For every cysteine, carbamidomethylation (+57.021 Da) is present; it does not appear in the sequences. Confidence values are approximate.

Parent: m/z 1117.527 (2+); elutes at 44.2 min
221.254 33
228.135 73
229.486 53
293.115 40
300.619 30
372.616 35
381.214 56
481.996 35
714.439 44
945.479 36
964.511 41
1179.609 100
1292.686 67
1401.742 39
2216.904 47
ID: YECDFNLLTNQLNDIFSK
Chance of being right: 0.90
Elemental formula: C99H148N24O33S; Calculated mass: 2233.0361 Da; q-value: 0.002; Residues the ladder does not order: Y1-E2, C3-L7, T9-N10, Q11-I15, F16-K18
Fragment ions: int(NL) = 228.135, b2 = 293.115, y3 = 381.214, y8 = 964.511, y10 = 1179.609, y11 = 1292.686

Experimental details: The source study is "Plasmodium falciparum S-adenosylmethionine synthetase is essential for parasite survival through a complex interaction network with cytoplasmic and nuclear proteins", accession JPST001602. Sample details: organism: Plasmodium falciparum; strain: NF54; extract: streptavidin pull-down of biotinylated proteins; method: nanoLC-MS/MS Orbitrap Exploris 480 DDA positive mode. Protein digestion was performed with trypsin. Tandem mass spectra were obtained by HCD.